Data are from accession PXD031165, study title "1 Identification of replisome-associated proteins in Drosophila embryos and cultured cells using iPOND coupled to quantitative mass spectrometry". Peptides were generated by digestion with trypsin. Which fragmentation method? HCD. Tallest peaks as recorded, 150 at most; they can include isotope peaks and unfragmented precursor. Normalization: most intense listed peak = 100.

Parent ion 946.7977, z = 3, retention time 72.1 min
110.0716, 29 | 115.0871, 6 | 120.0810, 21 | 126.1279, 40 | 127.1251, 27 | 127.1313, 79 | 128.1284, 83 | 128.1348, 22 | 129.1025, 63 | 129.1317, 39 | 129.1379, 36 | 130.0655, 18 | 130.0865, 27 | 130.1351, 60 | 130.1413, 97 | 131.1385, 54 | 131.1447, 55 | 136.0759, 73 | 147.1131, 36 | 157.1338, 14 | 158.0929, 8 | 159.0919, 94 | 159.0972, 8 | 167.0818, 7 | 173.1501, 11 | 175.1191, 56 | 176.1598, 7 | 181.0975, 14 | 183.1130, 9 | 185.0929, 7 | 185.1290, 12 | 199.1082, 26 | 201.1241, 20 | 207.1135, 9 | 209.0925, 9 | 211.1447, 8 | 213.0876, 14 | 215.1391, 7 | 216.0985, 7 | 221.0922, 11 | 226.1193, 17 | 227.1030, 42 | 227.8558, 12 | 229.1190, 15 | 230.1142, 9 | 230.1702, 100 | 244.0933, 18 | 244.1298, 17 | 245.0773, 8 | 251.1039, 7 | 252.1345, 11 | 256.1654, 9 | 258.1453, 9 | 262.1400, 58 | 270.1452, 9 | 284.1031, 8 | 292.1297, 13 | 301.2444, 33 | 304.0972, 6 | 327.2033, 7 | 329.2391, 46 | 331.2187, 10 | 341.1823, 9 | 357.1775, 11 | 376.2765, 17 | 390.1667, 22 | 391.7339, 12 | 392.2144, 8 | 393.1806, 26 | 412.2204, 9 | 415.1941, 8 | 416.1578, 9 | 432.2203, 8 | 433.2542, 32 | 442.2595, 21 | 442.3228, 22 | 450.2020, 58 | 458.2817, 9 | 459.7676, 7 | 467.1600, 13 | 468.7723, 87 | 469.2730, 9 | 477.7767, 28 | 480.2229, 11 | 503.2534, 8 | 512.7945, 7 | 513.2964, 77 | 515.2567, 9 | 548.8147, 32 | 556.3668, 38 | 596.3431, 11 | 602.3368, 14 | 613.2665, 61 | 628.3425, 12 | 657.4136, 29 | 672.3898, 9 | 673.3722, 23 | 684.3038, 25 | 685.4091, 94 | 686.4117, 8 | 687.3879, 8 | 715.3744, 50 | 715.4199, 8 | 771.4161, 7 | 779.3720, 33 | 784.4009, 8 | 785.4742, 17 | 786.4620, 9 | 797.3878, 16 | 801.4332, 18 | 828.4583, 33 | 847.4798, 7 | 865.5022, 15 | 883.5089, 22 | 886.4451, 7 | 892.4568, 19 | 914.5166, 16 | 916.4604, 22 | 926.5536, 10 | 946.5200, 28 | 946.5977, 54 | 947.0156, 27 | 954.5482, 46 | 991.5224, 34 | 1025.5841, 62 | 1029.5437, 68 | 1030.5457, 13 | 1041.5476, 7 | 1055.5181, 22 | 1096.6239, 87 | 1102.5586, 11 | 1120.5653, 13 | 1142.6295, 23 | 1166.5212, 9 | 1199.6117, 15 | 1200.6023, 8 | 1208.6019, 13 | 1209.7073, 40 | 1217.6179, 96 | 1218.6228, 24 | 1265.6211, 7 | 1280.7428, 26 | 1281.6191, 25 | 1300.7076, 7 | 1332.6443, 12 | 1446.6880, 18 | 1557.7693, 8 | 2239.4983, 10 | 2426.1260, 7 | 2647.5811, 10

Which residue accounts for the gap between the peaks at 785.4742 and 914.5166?
A difference of 129.0424 is observed; it matches glutamate (E), residue mass 129.0426.

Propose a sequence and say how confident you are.
IDQAK[TMT6plex]EDLWNDPEYLSLM[Oxidation]QER [99%]

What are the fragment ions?
175.1191 [y1], 432.2203 [y3], 779.3720 [y6], 892.4568 [y7], 1055.5181 [y8], 1281.6191 [y10], 229.1190 [b2], 357.1775 [b3], 785.4742 [b5], 914.5166 [b6], 1029.5437 [b7], 1142.6295 [b8], 1557.7693 [b11], 1332.6443 [b20++], 158.0929 [y1-NH3], 415.1941 [y3-NH3], 515.2567 [y4-CH4SO], 628.3425 [y5-CH4SO], 715.3744 [y6-CH4SO], 828.4583 [y7-CH4SO], 991.5224 [y8-CH4SO], 1120.5653 [y9-CH4SO], 1217.6179 [y10-CH4SO], 1446.6880 [y12-CH4SO], 201.1241 [a2], 136.0759 [immonium Y], 159.0919 [immonium W], 230.1702 [tag ion], 126.1279 [reporter], 127.1251 [reporter], 127.1313 [reporter], 128.1284 [reporter], 128.1348 [reporter], 129.1317 [reporter], 129.1379 [reporter], 130.1351 [reporter], 130.1413 [reporter], 131.1385 [reporter], 131.1447 [reporter], 1030.5457 [b7 isotope], 1218.6228 [y10-CH4SO isotope]

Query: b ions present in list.
b2, b3, b5, b6, b7, b8, b11 and b20.